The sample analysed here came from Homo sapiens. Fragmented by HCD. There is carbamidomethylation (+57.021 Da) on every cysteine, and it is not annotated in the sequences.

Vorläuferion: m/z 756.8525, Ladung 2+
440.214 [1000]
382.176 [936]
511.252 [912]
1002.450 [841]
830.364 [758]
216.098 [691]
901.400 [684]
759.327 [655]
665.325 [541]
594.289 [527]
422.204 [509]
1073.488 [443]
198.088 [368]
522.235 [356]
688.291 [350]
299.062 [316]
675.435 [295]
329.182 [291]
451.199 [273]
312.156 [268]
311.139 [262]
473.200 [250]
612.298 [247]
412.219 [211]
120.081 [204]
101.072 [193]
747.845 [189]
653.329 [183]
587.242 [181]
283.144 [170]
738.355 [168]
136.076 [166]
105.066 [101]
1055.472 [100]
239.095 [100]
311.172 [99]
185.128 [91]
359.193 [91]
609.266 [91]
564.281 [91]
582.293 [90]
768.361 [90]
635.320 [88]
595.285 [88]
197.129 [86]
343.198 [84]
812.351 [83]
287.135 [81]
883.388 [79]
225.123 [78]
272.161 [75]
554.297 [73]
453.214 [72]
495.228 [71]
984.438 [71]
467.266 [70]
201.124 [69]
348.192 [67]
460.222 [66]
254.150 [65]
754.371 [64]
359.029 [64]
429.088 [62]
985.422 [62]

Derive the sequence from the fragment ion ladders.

Neutral mass 1511.690 Da (precursor m/z 756.8525, 2+).

The y series is read from the C-terminus and starts from water plus a proton (19.018):
y ion 473.200: +454.182 = a stretch of undetermined residues
y ion 587.242: +114.042 = N
y ion 688.291: +101.049 = T
y ion 759.327: +71.036 = A
y ion 830.364: +71.037 = A
y ion 901.400: +71.036 = A
y ion 1002.450: +101.050 = T
y ion 1073.488: +71.038 = A
What is left from the last y ion to MH+: 439.21 = a stretch of undetermined residues

b ladder as read from the N-terminus, with a proton (1.007) as the base:
b ion 225.123: +224.116 = a stretch of undetermined residues
b ion 312.156: +87.033 = S
b ion 440.214: +128.058 = Q
b ion 511.252: +71.038 = A
b ion 612.298: +101.046 = T
b ion 754.371: +142.073 = perhaps A + A

Combined: [224.116 Da]SQATAAATN[454.182 Da]. These steps give only the mass of each gap.

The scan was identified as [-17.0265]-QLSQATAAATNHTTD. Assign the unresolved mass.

[-17.0265]-QL weighs 224.116, for the gap of 224.116.
HTTD weighs 454.181, for the gap of 454.182.
Total: 1511.685 Da calculated, 1511.690 Da from the precursor.

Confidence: high
Peaks accounted for:
mz,ion
440.21,b4
511.25,b5
1002.45,y10
830.36,y8
216.10,int(SQ)
901.40,y9
759.33,y7
665.33,b7-H2O
594.29,b6-H2O
422.20,b4-H2O
1073.49,y11
198.09,int(SQ-H2O)
688.29,y6
329.18,int(LSQ)
312.16,b3
473.20,y4
612.30,b6
412.22,a4
101.07,Q immonium
747.85,p-H2O^2+
587.24,y5
1055.47,y11-H2O
311.17,int(LSQ-H2O)
197.13,a2
812.35,y8-H2O
287.14,int(SQA)
883.39,y9-H2O
225.12,b2
984.44,y10-H2O
201.12,int(LS)
754.37,b8
985.42,y10-NH3